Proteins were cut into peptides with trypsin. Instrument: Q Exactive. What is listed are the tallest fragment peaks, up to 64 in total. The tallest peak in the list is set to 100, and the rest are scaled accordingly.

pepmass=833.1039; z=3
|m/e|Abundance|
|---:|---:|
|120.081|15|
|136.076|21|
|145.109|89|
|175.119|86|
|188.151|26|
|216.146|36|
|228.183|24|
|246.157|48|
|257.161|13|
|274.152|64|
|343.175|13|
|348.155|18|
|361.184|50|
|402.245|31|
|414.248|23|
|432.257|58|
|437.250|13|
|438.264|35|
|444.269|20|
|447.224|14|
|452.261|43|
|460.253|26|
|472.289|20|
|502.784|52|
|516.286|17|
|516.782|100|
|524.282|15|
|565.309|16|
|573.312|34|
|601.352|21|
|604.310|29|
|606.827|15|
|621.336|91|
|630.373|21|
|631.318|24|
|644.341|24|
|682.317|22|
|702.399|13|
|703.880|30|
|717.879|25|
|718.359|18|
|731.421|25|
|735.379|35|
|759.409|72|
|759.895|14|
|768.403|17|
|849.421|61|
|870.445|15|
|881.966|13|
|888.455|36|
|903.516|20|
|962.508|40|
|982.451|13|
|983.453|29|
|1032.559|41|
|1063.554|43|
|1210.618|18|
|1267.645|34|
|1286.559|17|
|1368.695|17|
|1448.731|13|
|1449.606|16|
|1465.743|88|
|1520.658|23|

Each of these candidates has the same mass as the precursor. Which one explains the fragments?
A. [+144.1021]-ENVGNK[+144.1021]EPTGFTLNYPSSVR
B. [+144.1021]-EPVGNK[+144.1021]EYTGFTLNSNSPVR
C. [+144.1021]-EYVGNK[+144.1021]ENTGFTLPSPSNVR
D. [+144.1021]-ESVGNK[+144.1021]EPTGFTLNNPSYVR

Best fit: D

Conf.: firm
Annotation: 120.081 -> immonium F | 136.076 -> immonium Y | 145.109 -> intact tag | 175.119 -> y1 | 246.157 -> a1 | 257.161 -> y2-NH3 | 274.152 -> b1 | 343.175 -> b2-H2O | 348.155 -> int(PSY) | 361.184 -> b2 | 402.245 -> int(K[+144.1021]E) | 432.257 -> a3 | 437.250 -> y3 | 444.269 -> int(GNK[+144.1021]) | 447.224 -> int(PSYV) | 452.261 -> b6^2 | 460.253 -> b3 | 516.782 -> b7^2 | 524.282 -> y4 | 565.309 -> b8^2 | 573.312 -> int(GNK[+144.1021]E) | 604.310 -> y5-NH3 | 606.827 -> b9-H2O^2 | 621.336 -> y5 | 631.318 -> b5 | 644.341 -> b10^2 | 717.879 -> b11^2 | 718.359 -> y6-NH3 | 735.379 -> y6 | 759.895 -> b12-NH3^2 | 768.403 -> b12^2 | 849.421 -> y7 | 881.966 -> b14^2 | 903.516 -> b6 | 962.508 -> y8 | 1032.559 -> b7 | 1063.554 -> y9 | 1210.618 -> y10 | 1267.645 -> y11 | 1368.695 -> y12 | 1448.731 -> y13-NH3 | 1465.743 -> y13